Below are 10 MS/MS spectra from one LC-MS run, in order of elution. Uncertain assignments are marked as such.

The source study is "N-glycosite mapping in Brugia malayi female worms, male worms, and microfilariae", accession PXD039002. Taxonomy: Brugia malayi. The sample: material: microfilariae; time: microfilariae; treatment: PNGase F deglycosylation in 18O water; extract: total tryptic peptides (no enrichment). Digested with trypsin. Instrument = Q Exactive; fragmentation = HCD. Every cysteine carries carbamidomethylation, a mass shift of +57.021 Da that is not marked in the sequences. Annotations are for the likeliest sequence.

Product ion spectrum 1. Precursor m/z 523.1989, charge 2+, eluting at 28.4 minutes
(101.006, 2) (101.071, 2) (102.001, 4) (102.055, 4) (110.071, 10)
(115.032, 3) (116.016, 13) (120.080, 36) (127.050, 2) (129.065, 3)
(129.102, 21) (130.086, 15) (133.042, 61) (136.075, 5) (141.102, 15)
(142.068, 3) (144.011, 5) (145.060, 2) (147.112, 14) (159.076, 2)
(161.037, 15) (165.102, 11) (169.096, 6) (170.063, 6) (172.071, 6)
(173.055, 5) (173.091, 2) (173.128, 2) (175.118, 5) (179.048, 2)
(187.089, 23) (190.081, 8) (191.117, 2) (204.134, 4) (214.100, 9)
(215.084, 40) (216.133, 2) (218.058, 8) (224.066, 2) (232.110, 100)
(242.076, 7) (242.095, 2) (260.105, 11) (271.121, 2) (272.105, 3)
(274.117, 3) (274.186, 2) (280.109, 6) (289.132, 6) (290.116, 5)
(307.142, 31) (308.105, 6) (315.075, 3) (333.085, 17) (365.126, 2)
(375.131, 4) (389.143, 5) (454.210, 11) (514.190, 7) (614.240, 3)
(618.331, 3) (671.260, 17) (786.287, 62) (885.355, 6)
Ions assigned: {"120.080": "imm(F)", "129.102": "y1-H2O", "130.086": "y1-NH3", "133.042": "a1", "145.060": "internal DG-CO", "147.112": "y1", "173.055": "internal DG", "218.058": "internal GC", "232.110": "a2", "242.095": "b2-H2O", "260.105": "b2", "280.109": "internal CF-CO", "289.132": "y2-H2O", "290.116": "y2-NH3", "307.142": "y2", "308.105": "internal CF", "333.085": "internal DGC", "365.126": "internal GCF", "375.131": "b3", "454.210": "y3", "514.190": "precursor-H2O 2+", "614.240": "y4", "671.260": "y5", "786.287": "y6", "885.355": "y7"}
Top candidate: CVDGCFCK
Probability: 0.99
Calculated mass: 1044.3827 Da

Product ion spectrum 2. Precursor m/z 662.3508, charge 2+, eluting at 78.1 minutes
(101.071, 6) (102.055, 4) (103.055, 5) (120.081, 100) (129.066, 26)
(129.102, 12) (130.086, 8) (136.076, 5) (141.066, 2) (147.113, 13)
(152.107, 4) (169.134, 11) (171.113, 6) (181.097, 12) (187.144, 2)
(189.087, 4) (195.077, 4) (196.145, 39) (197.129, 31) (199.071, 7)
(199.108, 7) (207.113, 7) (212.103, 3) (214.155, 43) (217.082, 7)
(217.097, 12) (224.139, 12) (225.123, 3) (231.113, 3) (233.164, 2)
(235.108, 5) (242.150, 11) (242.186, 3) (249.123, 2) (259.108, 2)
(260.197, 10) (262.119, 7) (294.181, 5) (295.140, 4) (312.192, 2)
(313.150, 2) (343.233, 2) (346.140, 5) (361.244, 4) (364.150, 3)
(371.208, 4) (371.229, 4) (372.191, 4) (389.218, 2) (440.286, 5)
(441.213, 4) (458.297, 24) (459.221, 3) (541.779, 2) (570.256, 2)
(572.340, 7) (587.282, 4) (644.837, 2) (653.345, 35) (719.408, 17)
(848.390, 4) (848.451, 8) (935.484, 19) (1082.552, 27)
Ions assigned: {"101.071": "a1", "102.055": "imm(E)", "120.081": "imm(F)", "129.102": "y1-H2O", "130.086": "y1-NH3", "147.113": "y1", "171.113": "internal PT-CO", "181.097": "internal PT-H2O", "189.087": "internal SE-CO", "199.071": "internal SE-H2O", "199.108": "internal PT", "207.113": "internal FS-CO", "212.103": "internal NP", "214.155": "a2", "217.082": "internal SE", "217.097": "internal FS-H2O", "224.139": "b2-H2O", "225.123": "b2-NH3", "235.108": "internal FS", "242.150": "b2", "242.186": "y2-H2O", "260.197": "y2", "262.119": "internal FN", "294.181": "internal PTL-H2O", "295.140": "internal NPT-H2O", "312.192": "internal PTL", "313.150": "internal NPT", "343.233": "y3-H2O", "346.140": "internal FSE-H2O", "361.244": "y3", "364.150": "internal FSE", "371.208": "b3-H2O", "372.191": "b3-NH3", "389.218": "b3", "440.286": "y4-H2O", "458.297": "y4", "459.221": "b4-NH3", "541.779": "y9 2+", "572.340": "y5", "587.282": "b5-H2O", "653.345": "precursor-H2O 2+", "719.408": "y6", "848.390": "b7-H2O", "848.451": "y7", "935.484": "y8", "1082.552": "y9"}
Top candidate: QIFSEFNPTLK
Probability: 0.99
Calculated mass: 1322.6871 Da

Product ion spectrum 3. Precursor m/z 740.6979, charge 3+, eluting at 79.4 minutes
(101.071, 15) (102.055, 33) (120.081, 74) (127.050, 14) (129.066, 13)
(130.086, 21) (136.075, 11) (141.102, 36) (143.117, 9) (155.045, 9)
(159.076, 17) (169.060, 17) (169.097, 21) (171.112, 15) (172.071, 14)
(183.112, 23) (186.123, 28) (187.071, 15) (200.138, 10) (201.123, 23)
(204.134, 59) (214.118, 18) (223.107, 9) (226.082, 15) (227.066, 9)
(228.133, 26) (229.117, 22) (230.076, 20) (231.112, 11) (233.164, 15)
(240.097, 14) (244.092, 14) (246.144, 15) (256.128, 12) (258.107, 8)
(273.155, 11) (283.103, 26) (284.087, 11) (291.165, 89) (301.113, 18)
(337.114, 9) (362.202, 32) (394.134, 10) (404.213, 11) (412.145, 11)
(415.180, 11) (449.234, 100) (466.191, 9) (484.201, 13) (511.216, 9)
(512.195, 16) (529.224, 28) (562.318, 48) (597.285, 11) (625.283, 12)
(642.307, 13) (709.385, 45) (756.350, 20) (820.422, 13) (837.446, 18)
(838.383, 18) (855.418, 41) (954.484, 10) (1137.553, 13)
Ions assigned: none
Top candidate: none found

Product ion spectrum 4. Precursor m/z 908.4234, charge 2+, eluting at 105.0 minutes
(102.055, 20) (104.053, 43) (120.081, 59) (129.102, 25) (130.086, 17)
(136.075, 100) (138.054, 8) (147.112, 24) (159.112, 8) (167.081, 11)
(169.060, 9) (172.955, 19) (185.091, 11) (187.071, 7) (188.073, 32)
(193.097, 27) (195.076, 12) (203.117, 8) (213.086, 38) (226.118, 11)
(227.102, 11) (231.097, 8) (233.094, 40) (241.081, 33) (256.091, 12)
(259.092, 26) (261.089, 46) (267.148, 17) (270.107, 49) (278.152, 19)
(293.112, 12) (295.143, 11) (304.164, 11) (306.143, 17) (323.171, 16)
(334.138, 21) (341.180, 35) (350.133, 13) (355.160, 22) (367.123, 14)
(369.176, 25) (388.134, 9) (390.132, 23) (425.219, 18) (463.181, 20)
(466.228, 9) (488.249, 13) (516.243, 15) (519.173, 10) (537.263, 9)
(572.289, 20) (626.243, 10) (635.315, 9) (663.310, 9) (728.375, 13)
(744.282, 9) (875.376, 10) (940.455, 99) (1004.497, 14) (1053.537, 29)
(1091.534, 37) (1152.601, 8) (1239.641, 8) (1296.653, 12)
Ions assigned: {"102.055": "imm(E)", "104.053": "imm(M)", "120.081": "imm(F)", "129.102": "y1-H2O", "130.086": "y1-NH3", "147.112": "y1", "233.094": "a2", "261.089": "b2", "270.107": "internal PDG", "278.152": "y2", "304.164": "internal GVF", "369.176": "internal PDGV", "388.134": "internal EEE", "390.132": "b3", "425.219": "y3", "516.243": "internal PDGVF", "519.173": "b4", "572.289": "y4", "663.310": "internal PDGVFF", "728.375": "y6", "744.282": "b7-H2O", "875.376": "b8", "940.455": "y8", "1053.537": "y9", "1152.601": "y10", "1239.641": "y11", "1296.653": "y12"}
Top candidate: MEEEGSVIPDGVFFMK isolated at M+1
Probability: 0.99
Calculated mass: 1813.8267 Da

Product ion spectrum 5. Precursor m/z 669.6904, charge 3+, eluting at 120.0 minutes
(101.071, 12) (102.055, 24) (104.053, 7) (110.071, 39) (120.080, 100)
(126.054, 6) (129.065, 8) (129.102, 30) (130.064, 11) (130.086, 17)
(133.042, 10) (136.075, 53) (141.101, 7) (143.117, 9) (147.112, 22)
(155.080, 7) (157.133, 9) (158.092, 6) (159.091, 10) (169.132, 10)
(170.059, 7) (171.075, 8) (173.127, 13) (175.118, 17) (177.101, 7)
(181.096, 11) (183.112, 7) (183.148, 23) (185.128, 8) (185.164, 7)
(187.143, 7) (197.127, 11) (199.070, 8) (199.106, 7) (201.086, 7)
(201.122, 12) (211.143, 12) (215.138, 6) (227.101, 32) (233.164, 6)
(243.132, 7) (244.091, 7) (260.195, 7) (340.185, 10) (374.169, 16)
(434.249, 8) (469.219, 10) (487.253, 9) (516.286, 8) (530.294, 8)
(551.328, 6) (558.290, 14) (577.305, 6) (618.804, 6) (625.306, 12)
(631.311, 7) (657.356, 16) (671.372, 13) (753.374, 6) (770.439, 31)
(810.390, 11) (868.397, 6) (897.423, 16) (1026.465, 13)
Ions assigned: {"102.055": "imm(E)", "120.080": "imm(F)", "129.102": "y1-H2O", "130.086": "y1-NH3", "136.075": "imm(Y)", "147.112": "y1", "169.132": "a2", "197.127": "b2", "260.195": "y2", "340.185": "internal PIE", "374.169": "internal PEF", "487.253": "internal PEFI", "558.290": "internal PEFIA", "618.804": "y11 2+", "657.356": "b6", "671.372": "internal PEFIAL", "753.374": "y6", "770.439": "b7", "810.390": "y7", "897.423": "y8", "1026.465": "y9"}
Top candidate: VPEFIALPIESGSENYLK isolated at M+1
Probability: 0.99
Calculated mass: 2005.0408 Da

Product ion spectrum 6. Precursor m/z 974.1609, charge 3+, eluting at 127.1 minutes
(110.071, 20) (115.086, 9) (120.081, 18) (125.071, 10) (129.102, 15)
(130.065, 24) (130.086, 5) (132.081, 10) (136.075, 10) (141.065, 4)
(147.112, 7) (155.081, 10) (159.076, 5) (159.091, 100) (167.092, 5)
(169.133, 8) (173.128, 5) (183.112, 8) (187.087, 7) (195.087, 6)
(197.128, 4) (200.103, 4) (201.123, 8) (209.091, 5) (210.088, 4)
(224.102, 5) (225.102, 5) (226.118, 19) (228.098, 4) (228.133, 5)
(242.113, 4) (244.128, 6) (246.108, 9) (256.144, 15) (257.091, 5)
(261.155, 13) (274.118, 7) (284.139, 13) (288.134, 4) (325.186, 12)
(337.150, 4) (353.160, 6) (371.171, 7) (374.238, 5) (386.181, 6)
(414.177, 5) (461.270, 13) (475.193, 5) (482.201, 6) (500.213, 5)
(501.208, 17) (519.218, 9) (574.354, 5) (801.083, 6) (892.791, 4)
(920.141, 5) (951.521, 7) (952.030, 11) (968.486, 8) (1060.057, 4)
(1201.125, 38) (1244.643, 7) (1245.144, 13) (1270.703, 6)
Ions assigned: {"110.071": "imm(H)", "129.102": "y1-H2O", "130.086": "y1-NH3", "141.065": "internal GT-H2O", "147.112": "y1", "155.081": "internal GP", "159.076": "internal GT", "159.091": "imm(W)", "167.092": "internal GH-CO", "169.133": "internal PV-CO", "173.128": "internal IS-CO", "183.112": "internal IS-H2O", "195.087": "internal GH", "197.128": "internal PV", "201.123": "internal IS", "226.118": "internal PQ", "228.098": "b3-H2O", "228.133": "internal QV", "244.128": "y2-NH3", "246.108": "b3", "256.144": "internal PW-CO", "261.155": "y2", "274.118": "internal WS", "284.139": "internal PW", "288.134": "internal TW", "325.186": "internal PQV", "353.160": "internal WSP-H2O", "371.171": "internal WSP", "374.238": "y3", "414.177": "b4-H2O", "461.270": "y4", "500.213": "internal PWSE", "501.208": "b5-H2O", "519.218": "b5", "574.354": "y5", "951.521": "y18 2+", "952.030": "y18 2+ M+1", "1201.125": "y22 2+", "1244.643": "y23 2+", "1245.144": "y23 2+ M+1", "1270.703": "y12"}
Top candidate: SGTWSPWSEPQVGHISEGPVQVISLNK isolated at M+1
Probability: 0.90
Calculated mass: 2918.4563 Da

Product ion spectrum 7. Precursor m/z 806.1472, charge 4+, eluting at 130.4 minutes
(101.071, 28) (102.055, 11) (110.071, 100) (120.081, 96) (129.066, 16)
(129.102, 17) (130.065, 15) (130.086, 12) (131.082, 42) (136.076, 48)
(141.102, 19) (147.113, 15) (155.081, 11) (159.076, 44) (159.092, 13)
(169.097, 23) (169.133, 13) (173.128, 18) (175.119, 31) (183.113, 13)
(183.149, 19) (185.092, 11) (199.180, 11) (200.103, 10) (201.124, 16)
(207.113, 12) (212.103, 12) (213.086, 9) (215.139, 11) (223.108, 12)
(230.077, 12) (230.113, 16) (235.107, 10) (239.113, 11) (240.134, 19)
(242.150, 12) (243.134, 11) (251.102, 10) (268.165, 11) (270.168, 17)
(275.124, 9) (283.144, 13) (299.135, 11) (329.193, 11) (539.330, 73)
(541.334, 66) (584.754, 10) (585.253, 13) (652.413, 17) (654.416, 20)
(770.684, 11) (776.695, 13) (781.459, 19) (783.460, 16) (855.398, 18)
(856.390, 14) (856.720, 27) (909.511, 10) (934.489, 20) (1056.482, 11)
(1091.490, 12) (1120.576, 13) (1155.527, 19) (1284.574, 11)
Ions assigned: {"101.071": "imm(Q)", "102.055": "imm(E)", "110.071": "imm(H)", "120.081": "imm(F)", "131.082": "a2", "155.081": "internal GP", "159.076": "b2", "173.128": "internal SL-CO", "175.119": "y1", "183.113": "internal SL-H2O", "200.103": "internal AQ", "201.124": "internal SL", "207.113": "internal SF-CO", "212.103": "b3-H2O", "215.139": "internal TI", "230.113": "b3", "235.107": "internal SF", "239.113": "internal HT", "243.134": "internal EL", "268.165": "internal PLG", "270.168": "y5 2+", "275.124": "internal HH", "299.135": "b4-H2O", "329.193": "y3", "539.330": "y5", "584.754": "b11 2+", "585.253": "b11 2+ M+1", "652.413": "y6", "770.684": "b21 3+", "781.459": "y7", "856.390": "b23 3+", "856.720": "b23 3+ M+1", "909.511": "y8", "1091.490": "b20 2+", "1155.527": "b21 2+"}
Top candidate: SAASLHHDSFDTQQSFHTIAQQELPLGPR isolated at M+3
Probability: 0.90
Calculated mass: 3217.5541 Da

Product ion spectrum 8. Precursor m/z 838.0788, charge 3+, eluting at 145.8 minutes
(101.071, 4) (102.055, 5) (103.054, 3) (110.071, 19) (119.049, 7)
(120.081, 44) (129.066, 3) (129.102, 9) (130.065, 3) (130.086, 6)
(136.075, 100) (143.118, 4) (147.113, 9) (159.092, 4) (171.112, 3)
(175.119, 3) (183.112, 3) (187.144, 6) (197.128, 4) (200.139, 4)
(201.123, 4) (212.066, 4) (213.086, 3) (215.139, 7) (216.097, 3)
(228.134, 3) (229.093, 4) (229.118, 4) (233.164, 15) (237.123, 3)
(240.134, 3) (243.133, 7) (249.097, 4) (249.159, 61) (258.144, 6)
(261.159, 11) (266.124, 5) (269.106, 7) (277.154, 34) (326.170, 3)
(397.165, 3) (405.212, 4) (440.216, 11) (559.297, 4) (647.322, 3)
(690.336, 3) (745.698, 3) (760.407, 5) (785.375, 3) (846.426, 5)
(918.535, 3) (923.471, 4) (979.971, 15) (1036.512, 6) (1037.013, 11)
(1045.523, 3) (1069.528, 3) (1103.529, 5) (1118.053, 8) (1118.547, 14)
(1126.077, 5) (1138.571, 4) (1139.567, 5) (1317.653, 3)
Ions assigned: {"101.071": "imm(Q)", "102.055": "imm(E)", "110.071": "imm(H)", "120.081": "imm(F)", "129.102": "y1-H2O", "130.086": "y1-NH3", "136.075": "imm(Y)", "143.118": "internal LG-CO", "147.113": "y1", "171.112": "internal LG", "187.144": "internal TI-CO", "197.128": "internal TI-H2O", "200.139": "internal NL-CO", "215.139": "internal TI", "228.134": "internal NL", "229.093": "internal NN", "243.133": "internal LE", "249.159": "a2", "266.124": "internal HQ", "269.106": "internal MH", "277.154": "b2", "397.165": "internal MHQ", "405.212": "y3-NH3", "440.216": "b3", "559.297": "y4", "690.336": "y5", "745.698": "y19 3+", "846.426": "y7", "979.971": "y17 2+", "1036.512": "y18 2+", "1037.013": "y18 2+ M+1", "1103.529": "y9", "1118.053": "y19 2+", "1118.547": "y19 2+ M+1", "1317.653": "y11"}
Top candidate: YLYLGNNNLETIEQGVMHQFK isolated at M+1
Probability: 0.65
Other candidates: YLYLGNNN[+0.9840]LETIEQGVMHQFK, 0.10; YLYLGNN[+0.9840]NLETIEQGVMHQFK, 0.10; YLYLGN[+0.9840]NNLETIEQGVMHQFK, 0.05

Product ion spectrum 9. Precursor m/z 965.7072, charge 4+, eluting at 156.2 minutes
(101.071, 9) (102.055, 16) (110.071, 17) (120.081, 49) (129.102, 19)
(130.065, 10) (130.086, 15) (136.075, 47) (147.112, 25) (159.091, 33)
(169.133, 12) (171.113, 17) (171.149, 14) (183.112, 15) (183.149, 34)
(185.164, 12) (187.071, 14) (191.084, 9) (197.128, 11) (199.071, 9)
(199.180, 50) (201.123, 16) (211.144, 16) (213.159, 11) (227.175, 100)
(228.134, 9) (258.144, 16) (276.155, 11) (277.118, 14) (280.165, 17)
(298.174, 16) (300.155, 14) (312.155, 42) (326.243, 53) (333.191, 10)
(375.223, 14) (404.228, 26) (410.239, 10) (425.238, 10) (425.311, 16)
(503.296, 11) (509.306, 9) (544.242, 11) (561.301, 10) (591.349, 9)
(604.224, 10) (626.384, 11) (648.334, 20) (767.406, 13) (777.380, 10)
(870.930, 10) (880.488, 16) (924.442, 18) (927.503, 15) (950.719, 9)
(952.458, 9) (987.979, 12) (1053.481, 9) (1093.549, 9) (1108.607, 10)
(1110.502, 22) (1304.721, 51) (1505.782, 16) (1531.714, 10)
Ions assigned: {"101.071": "imm(Q)", "102.055": "imm(E)", "120.081": "imm(F)", "129.102": "y1-H2O", "130.086": "y1-NH3", "136.075": "imm(Y)", "147.112": "y1", "159.091": "imm(W)", "171.113": "b2", "258.144": "y2-H2O", "276.155": "y2", "280.165": "internal PIS-H2O", "298.174": "internal PIS", "300.155": "b3", "375.223": "y3", "544.242": "internal PISMD", "561.301": "y4", "604.224": "internal PFEDD", "648.334": "y5", "777.380": "y6", "870.930": "b15 2+", "924.442": "y7", "927.503": "b8", "952.458": "b16 2+", "987.979": "b17 2+", "1053.481": "y8", "1110.502": "y9"}
Top candidate: IGEVQMLRPFEDDPIYAPISMDTEGEFESWVEK isolated at M+2
Probability: 0.90
Calculated mass: 3856.7852 Da

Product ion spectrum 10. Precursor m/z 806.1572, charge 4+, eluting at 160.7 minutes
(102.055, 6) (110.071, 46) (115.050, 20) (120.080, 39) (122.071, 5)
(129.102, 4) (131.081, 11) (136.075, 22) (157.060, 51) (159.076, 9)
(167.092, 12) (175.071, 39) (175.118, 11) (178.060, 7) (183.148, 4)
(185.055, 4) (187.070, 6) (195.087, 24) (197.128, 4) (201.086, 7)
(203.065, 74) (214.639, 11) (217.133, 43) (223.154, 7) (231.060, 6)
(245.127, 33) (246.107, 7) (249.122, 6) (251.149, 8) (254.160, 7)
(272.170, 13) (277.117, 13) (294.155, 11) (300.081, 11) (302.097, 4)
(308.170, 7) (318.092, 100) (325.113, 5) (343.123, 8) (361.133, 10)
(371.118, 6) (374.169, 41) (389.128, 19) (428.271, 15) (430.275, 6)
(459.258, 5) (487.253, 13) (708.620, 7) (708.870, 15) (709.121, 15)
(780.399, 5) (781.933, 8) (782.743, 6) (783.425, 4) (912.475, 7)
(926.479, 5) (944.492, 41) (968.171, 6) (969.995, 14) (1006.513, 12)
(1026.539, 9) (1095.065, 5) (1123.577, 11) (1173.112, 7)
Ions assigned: {"102.055": "imm(E)", "110.071": "imm(H)", "120.080": "imm(F)", "136.075": "imm(Y)", "159.076": "internal DA-CO", "167.092": "internal GH-CO", "175.071": "a2", "175.118": "y1", "185.055": "b2-H2O", "187.070": "internal DA", "195.087": "internal GH", "203.065": "b2", "214.639": "y3 2+", "217.133": "internal PF-CO", "223.154": "internal HL-CO", "231.060": "internal DD", "245.127": "internal PF", "249.122": "internal FE-CO", "251.149": "internal HL", "254.160": "y2-H2O", "272.170": "y2", "277.117": "internal FE", "294.155": "internal VGH", "300.081": "b3-H2O", "302.097": "internal DDA", "308.170": "internal GHL", "318.092": "b3", "361.133": "a4", "371.118": "b4-H2O", "374.169": "internal PFE", "389.128": "b4", "428.271": "y3", "487.253": "internal PFEI", "781.933": "y13 2+", "926.479": "y16 2+", "944.492": "y25 3+", "968.171": "y26 3+", "969.995": "y17 2+", "1006.513": "y27 3+", "1026.539": "y18 2+", "1095.065": "y19 2+", "1123.577": "y20 2+", "1173.112": "y21 2+"}
Top candidate: SDDAPFEIVGHLSSSDYFGEIALLLDRPR isolated at M+2
Probability: 0.90
Calculated mass: 3218.5884 Da